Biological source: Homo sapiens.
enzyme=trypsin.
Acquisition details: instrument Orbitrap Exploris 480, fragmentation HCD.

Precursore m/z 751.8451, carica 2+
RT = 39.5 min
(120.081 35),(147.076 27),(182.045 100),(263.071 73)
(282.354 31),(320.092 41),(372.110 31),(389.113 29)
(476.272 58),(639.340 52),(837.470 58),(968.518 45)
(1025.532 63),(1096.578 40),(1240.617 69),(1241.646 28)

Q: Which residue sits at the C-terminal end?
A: Lysine [K].

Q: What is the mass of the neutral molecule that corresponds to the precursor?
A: The expression (m/z − 1.00728) × 2 evaluates to 1501.676 Da.

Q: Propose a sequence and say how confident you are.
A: DM[Oxidation]GSAGMVVYSIEK
Chance of being right: 99%
Competing matches: nothing close

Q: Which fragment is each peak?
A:
476.272,y4
639.340,y5
837.470,y7
968.518,y8
1025.532,y9
1096.578,y10
1240.617,y12
263.071,b2
320.092,b3
389.113,b4-18

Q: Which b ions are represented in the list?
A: b2 and b3.

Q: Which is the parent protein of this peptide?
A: Cadherin-related family member 2 (CDHR2, Q9BYE9), residues 152 to 165.